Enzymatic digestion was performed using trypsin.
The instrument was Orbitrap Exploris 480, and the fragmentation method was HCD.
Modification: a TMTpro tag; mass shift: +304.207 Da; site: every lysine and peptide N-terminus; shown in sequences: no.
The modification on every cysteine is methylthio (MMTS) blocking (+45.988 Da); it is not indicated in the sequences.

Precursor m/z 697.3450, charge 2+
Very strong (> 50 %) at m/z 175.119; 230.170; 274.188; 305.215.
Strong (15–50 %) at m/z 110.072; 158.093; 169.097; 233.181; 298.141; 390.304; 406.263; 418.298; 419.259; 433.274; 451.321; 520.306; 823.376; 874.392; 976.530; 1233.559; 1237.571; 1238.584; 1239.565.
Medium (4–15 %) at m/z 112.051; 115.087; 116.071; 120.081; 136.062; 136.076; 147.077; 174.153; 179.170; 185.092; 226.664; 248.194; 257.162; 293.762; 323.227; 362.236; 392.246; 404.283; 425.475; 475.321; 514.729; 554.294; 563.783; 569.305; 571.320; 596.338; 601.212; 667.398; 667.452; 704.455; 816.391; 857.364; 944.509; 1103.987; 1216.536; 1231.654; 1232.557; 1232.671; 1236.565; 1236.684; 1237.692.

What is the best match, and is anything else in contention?
TNPGCPAEVR
Conf.: 98%

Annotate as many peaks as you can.
175.119: y1; 274.188: y2; 305.215: intact tag; 298.141: internal PAE; 520.306: b2; 823.376: b5; 874.392: y8; 158.093: y1-NH3; 406.263: b1; 554.294: y5-NH3; 857.364: y8-NH3; 571.320: y5; 257.162: y2-NH3; 601.212: internal PGCPAE

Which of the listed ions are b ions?
b1, b2 and b5.

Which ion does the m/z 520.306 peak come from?
Ion: b2. m/z: 520.306. Corresponds to the first 2 residues (TN), charge 1+.